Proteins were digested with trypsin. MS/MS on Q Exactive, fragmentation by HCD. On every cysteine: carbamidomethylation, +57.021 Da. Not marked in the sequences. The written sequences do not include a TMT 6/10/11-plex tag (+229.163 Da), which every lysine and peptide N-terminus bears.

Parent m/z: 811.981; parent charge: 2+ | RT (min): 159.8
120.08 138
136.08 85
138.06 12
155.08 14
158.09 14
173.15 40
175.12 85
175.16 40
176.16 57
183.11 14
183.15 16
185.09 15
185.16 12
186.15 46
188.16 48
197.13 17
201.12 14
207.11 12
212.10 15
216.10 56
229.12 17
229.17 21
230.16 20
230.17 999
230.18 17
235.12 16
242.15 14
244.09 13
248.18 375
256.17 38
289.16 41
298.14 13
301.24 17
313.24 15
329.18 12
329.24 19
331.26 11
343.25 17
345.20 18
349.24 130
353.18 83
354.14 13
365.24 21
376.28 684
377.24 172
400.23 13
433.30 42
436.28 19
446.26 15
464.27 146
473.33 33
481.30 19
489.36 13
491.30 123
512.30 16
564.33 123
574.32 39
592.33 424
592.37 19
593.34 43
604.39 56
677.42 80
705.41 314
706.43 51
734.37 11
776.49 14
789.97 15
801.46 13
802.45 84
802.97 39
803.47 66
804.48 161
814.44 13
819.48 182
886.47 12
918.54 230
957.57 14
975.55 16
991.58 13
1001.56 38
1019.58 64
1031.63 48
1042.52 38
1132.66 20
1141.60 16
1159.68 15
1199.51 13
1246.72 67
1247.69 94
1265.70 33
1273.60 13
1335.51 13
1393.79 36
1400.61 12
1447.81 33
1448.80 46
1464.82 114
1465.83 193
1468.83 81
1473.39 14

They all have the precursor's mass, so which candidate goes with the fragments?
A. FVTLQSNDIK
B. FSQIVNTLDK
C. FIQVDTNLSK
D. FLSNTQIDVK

Answer: B
How many b and y ions match? 7 for A, 15 for B, 4 for C and 4 for D.

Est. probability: 0.99
Peak annotations:
F immonium: 120.08
internal-LD-CO: 201.12
internal-SQ: 216.10
internal-LD: 229.12
tag ion: 230.17
internal-QI: 242.15
internal-SQI: 329.18
a1: 349.24
y1: 376.28
b1: 377.24
a2: 436.28
b2-H2O: 446.26
b2: 464.27
y2: 491.30
a3: 564.33
b3-H2O: 574.32
b3: 592.33
y3: 604.39
a4: 677.42
b4: 705.41
a5: 776.49
y5-H2O: 801.46
y5-NH3: 802.45
precursor-H2O++: 802.97
precursor-H2O++ isotope: 803.47
b5: 804.48
y5: 819.48
a7: 991.58
b7-H2O: 1001.56
b7: 1019.58
y7: 1031.63
b8: 1132.66
y8: 1159.68
y9: 1246.72
b9: 1247.69